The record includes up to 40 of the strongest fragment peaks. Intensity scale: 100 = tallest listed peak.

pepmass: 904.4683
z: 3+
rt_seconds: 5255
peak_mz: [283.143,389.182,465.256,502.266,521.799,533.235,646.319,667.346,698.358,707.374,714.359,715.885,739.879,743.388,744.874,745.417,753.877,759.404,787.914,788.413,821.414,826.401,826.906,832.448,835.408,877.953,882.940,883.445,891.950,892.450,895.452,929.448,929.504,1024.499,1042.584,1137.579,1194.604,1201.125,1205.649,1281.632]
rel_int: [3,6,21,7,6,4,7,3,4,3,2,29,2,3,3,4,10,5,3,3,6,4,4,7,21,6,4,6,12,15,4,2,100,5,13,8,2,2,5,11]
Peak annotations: nothing assigned
Peptide: no peptide assigned
Observed mass: 2710.383 Da

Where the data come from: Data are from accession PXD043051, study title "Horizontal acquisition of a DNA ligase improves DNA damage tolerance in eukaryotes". Sample species: Adineta vaga. Recorded for this sample: material: whole animal soluble protein extract. Protein cleavage by trypsin. Acquisition instrument: timsTOF Pro.